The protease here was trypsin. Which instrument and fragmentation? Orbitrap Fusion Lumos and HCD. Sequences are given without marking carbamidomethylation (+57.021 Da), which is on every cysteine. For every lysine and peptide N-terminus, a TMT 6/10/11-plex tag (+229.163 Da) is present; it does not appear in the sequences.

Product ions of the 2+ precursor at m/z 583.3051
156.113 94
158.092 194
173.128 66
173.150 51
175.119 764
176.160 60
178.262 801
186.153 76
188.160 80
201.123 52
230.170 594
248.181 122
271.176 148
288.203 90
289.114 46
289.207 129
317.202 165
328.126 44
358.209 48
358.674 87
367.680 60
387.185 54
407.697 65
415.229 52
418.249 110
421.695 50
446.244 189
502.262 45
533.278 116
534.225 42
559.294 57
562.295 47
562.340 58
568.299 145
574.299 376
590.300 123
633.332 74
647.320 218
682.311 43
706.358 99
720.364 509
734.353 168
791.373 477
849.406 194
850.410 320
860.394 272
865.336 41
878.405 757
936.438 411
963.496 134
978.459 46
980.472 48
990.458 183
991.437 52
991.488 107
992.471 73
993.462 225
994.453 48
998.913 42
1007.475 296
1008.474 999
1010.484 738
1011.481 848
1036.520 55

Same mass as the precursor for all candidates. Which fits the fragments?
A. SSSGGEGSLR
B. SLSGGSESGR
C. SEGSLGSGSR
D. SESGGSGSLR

D

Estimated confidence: 99%
Peak annotations: 158.092 [y1-NH3]; 173.128 [int SL-CO]; 175.119 [y1]; 201.123 [int SL]; 230.170 [cleaved tag]; 271.176 [y2-NH3]; 288.203 [y2]; 289.114 [int SGGS]; 289.207 [a1]; 317.202 [b1]; 358.209 [y3-NH3]; 415.229 [y4-NH3]; 418.249 [a2]; 446.244 [b2]; 502.262 [y5-NH3]; 533.278 [b3]; 574.299 [p-H2O^2]; 590.300 [b4]; 633.332 [y7]; 647.320 [b5]; 706.358 [a6]; 720.364 [y8]; 734.353 [b6]; 791.373 [b7]; 849.406 [y9]; 850.410 [a8]; 860.394 [b8-H2O]; 878.405 [b8]; 963.496 [a9]; 991.488 [b9]